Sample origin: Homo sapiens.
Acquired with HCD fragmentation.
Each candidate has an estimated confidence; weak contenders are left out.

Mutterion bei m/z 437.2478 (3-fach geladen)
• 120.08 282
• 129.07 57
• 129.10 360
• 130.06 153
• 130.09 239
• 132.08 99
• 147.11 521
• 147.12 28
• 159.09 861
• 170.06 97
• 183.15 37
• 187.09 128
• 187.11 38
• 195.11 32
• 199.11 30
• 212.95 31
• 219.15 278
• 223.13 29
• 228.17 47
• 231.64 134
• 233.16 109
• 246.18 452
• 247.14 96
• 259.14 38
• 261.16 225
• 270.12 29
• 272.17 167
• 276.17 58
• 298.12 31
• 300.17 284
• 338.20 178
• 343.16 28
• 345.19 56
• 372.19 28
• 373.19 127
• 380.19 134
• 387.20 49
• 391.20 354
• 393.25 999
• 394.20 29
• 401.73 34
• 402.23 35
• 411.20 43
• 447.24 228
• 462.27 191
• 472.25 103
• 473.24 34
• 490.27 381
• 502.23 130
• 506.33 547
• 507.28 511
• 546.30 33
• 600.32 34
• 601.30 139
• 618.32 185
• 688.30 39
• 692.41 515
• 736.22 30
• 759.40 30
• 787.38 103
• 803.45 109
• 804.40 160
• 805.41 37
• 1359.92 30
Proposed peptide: KFDVQWIFVK
Estimated confidence: 0.99
Modifications: none | Elemental formula: C66H96N14O14 | Share of listed intensity explained: 80% | Stretches of unproven order: K1-F2
Annotated peaks:
F immonium	120.08
y1-18	129.10
y1-17	130.09
y1	147.11
W immonium	159.09
int FV-28	219.15
y2-18	228.17
int IF-28	233.16
y2	246.18
int FV	247.14
b2-17	259.14
int IF	261.16
int WI-28	272.17
b2	276.17
int WI	300.17
y5-17(2+)	338.20
int DVQ	343.16
b3-18	373.19
b3	391.20
y3	393.25
y6-17(2+)	402.23
int WIF	447.24
a4	462.27
b4-18	472.25
b4-17	473.24
b4	490.27
y4	506.33
int WIFV	546.30
b5-18	600.32
b5-17	601.30
b5	618.32
y5	692.41
b6-17	787.38
y6-17	803.45
b6	804.40